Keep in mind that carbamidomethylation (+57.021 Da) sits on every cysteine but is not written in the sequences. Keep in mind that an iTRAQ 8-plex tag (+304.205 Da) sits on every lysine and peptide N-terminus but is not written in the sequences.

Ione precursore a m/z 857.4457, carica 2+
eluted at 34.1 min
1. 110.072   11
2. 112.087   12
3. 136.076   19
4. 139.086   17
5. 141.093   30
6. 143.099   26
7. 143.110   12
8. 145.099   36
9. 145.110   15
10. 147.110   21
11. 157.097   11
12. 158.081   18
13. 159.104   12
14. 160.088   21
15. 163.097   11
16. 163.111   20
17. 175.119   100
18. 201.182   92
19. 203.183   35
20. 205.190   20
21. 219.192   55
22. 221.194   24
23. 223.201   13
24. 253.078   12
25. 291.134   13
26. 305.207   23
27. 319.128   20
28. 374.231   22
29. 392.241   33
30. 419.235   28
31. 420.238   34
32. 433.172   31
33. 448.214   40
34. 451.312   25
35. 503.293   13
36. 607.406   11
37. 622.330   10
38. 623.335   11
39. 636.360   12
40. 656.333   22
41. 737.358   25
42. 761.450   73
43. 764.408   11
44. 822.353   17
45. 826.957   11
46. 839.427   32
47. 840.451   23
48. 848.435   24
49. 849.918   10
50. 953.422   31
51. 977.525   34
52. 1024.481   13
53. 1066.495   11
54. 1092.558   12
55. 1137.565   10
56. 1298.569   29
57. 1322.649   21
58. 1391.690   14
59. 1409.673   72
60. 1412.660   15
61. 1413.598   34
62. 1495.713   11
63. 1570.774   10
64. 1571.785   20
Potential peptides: {"STEDTDALTTSLR": "very strong, 99%"}
Mods: only the fixed ones; Calculated mass: 1712.8735 Da; Error: +1.9 ppm; Matched intensity: 26%; Cleavages seen: 7 of 12; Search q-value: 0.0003; Protein: Lamin Dm0 (C7M84_010973, A0A3R7Q7T6); Organism: Penaeus vannamei; Neutral mass: 1712.877 Da; Order not fixed by the main ion series: T2-E3, T5-D6, T9-L12
Fragment matches: 175.119 (y1), 761.450 (y7), 977.525 (y9), 392.241 (b1), 953.422 (b6), 737.358 (b4), 848.435 (parent-18^2+), 1322.649 (y12), 1024.481 (b7), 1092.558 (y10), 112.087 (immonium R-17), 622.330 (b3), 1137.565 (b8)

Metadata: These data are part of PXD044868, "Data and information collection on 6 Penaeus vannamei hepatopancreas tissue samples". The specimen is from Penaeus vannamei. The enzyme used for digestion was trypsin. Tandem mass spectra were obtained on Q Exactive HF.